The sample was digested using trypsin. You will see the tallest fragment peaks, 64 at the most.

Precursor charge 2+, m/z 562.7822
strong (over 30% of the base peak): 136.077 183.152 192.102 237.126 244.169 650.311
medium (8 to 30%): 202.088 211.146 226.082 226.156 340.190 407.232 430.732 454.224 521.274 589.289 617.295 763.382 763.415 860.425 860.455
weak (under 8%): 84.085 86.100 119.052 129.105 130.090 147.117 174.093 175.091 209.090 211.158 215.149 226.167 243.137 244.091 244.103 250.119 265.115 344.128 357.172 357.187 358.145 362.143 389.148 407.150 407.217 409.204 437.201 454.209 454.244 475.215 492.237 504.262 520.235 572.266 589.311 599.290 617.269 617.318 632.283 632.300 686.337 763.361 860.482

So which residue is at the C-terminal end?
Lysine, written K.

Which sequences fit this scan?
YTPIENYPK
Estimated confidence: near certain
Alternatives: none

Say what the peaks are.
| m/z | ion |
|---|---|
| 244.17 | y2 |
| 136.08 | Y immonium |
| 650.31 | y5 |
| 237.13 | a2 |
| 340.19 | internal PIE |
| 521.27 | y4 |
| 860.46 | y7 |
| 226.16 | y2-H2O |
| 430.73 | y7²⁺ |
| 407.23 | y3 |
| 617.30 | internal PIENY |
| 632.30 | y5-H2O |
| 265.12 | b2 |

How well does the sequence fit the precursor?
The expected m/z is 562.7848, making the error -4.6 ppm.

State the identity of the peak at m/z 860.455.
That peak, m/z 860.455, is y7: the last 7 residues (PIENYPK), charge 1+.